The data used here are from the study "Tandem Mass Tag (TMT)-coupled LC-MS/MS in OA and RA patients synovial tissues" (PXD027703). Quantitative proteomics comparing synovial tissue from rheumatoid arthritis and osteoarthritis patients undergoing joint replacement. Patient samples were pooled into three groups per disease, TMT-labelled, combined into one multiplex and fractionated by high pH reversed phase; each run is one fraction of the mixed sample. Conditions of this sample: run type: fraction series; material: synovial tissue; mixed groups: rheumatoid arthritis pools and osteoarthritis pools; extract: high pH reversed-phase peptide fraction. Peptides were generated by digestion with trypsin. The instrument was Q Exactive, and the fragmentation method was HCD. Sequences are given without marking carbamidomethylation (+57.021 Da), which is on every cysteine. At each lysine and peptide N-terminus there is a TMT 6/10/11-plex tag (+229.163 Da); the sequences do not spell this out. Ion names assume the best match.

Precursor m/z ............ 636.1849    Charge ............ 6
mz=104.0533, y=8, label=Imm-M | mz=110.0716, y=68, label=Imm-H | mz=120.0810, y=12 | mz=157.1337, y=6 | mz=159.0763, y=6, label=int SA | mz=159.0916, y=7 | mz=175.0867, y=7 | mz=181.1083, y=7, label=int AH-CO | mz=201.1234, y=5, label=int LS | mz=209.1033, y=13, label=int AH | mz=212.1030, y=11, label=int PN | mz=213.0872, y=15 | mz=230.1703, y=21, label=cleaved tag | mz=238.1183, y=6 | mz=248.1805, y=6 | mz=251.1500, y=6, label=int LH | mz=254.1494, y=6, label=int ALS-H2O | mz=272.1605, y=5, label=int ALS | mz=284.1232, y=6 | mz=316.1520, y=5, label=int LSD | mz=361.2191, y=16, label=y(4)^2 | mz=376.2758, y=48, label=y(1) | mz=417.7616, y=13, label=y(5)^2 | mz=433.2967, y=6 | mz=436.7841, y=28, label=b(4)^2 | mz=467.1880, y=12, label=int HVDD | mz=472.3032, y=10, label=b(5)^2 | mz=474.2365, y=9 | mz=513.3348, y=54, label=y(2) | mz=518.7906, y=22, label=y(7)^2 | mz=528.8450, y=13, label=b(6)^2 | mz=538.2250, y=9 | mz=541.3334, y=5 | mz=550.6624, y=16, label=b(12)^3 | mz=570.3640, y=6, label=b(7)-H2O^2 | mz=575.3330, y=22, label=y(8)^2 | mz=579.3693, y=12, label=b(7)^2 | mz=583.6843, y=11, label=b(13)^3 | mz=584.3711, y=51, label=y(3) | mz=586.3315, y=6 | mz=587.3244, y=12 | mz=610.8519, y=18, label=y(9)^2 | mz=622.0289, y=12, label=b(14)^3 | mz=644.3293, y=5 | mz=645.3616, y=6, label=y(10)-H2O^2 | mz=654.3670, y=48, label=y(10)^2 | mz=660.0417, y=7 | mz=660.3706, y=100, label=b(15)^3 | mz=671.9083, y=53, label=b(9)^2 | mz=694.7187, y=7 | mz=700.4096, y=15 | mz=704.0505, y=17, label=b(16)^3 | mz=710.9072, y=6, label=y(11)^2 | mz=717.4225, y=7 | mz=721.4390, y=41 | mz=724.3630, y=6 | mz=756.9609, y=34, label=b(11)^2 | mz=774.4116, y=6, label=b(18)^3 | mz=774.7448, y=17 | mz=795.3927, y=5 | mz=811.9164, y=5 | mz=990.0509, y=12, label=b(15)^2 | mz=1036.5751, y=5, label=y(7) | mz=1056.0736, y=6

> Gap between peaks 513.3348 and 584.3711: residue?
The step is 71.0363; alanine (A) has residue mass 71.0371 and matches it.

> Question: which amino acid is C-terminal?
Lysine, symbol K.

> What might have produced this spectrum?
KVADALTNAVAHVDDMPNALSALSDLHAHK
Confidence in the match: high
Close rivals: none close